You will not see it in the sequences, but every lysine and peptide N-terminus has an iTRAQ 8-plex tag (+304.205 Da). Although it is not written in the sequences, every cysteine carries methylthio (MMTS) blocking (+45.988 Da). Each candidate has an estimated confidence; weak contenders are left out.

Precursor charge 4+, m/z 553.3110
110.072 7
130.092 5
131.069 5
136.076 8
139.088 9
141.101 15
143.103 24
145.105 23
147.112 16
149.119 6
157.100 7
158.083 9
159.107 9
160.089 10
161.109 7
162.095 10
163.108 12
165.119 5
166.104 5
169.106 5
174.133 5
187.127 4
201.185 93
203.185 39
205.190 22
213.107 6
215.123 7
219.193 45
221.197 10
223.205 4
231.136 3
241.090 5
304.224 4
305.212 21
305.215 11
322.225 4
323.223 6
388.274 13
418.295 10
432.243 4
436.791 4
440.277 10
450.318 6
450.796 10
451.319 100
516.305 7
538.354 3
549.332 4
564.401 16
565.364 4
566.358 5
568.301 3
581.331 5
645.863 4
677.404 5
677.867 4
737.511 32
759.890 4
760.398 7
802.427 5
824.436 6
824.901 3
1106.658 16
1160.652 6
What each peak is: 136.076 is imm. Y | 305.212 is whole tag | 450.796 is b2++ | 451.319 is y1 | 516.305 is b3++ | 564.401 is y2 | 737.511 is b1 | 759.890 is b7++ | 1160.652 is b4
Proposed peptide: KYMEENDQLK
P(correct): 0.99
Theoretical neutral mass: 2209.2181 Da
Mass error: -1.4 ppm
Share of listed intensity explained: 26%
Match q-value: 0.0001
Organism: Homo sapiens
Order not shown by the fragments: E5-D7

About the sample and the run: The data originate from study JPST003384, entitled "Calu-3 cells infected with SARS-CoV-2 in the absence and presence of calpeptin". Sample from Homo sapiens. Experimental condition: strain: Calu-3; material: cells. The enzyme used for digestion was trypsin. These spectra were measured on TripleTOF 5600.